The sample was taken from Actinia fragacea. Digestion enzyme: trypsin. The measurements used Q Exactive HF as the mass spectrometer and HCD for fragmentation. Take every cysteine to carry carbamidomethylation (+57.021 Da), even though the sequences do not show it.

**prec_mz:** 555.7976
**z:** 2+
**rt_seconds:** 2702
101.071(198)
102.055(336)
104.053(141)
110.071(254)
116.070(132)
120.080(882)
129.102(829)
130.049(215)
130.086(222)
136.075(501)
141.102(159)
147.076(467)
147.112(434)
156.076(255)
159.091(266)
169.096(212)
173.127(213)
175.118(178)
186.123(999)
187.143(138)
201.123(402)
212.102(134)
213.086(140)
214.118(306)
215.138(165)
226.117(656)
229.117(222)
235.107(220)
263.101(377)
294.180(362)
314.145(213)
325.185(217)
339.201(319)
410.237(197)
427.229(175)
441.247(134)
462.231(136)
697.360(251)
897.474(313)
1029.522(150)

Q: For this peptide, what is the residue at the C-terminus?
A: That is histidine (H).

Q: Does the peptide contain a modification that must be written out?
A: Modifications to report: none.

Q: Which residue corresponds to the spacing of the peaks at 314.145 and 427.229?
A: Observed difference: 113.084. Matching residue: leucine or isoleucine (L/I). Residue mass: 113.084.

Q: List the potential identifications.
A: NVSLGNVLSAH (high, 99%)

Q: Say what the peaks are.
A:
ion	m/z
Imm-H	110.071
y1	156.076
a2	186.123
b2	214.118
y3	314.145
y4	427.229
y7	697.360
y9	897.474

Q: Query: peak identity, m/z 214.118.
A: Identity of m/z 214.118: b2 - the first 2 residues (NV), charge 1+.